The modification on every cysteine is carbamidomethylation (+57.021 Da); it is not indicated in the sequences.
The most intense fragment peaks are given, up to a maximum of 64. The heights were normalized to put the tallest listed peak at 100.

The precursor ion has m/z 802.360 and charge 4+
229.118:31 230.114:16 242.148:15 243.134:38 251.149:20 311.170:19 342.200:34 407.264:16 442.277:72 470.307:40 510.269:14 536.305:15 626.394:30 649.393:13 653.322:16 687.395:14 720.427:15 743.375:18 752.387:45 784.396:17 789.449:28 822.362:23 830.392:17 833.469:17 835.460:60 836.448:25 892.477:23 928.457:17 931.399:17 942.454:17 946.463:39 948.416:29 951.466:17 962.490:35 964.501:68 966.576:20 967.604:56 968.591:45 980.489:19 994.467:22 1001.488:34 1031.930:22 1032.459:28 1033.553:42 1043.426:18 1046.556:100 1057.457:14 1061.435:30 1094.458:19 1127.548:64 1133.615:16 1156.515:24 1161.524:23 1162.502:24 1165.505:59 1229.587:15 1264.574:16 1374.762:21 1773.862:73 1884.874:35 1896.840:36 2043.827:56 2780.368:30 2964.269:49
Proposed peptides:
* EITCTFHGDLHPDHSCATYEDALELFK (confidence 0.90)
Modified residues: only the fixed ones
Theoretical neutral mass: 3205.4121 Da
Explained intensity: 23%
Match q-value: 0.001
Neutral mass: 3205.411 Da
Stretches of unproven order: E1-I2, T3-D9, L10-H11, P12-T18, L25-K27
Annotation:
229.118 31 ?
230.114 16 ?
242.148 15 ?
243.134 38 b2
251.149 20 ?
311.170 19 ?
342.200 34 ?
407.264 16 y3
442.277 72 ?
470.307 40 ?
510.269 14 ?
536.305 15 y4
626.394 30 ?
649.393 13 y5
653.322 16 ?
687.395 14 ?
720.427 15 y6
743.375 18 ?
752.387 45 ?
784.396 17 ?
789.449 28 ?
822.362 23 ?
830.392 17 ?
833.469 17 ?
835.460 60 y7
836.448 25 ?
892.477 23 ?
928.457 17 ?
931.399 17 ?
942.454 17 ?
946.463 39 ?
948.416 29 y16++
951.466 17 ?
962.490 35 ?
964.501 68 y8
966.576 20 ?
967.604 56 ?
968.591 45 ?
980.489 19 ?
994.467 22 ?
1001.488 34 ?
1031.930 22 ?
1032.459 28 ?
1033.553 42 ?
1043.426 18 b9-H2O
1046.556 100 ?
1057.457 14 ?
1061.435 30 b9
1094.458 19 ?
1127.548 64 y9
1133.615 16 ?
1156.515 24 b10-H2O
1161.524 23 ?
1162.502 24 ?
1165.505 59 ?
1229.587 15 ?
1264.574 16 ?
1374.762 21 ?
1773.862 73 ?
1884.874 35 ?
1896.840 36 ?
2043.827 56 ?
2780.368 30 ?
2964.269 49 y25

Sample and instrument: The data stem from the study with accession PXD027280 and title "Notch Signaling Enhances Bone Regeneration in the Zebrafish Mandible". organism=Danio rerio. The sample: material: regenerating mandible tissue. Proteins were digested with trypsin. Instrument used: Q Exactive HF. The software merged each recognised isotope cluster into one peak at charge 1.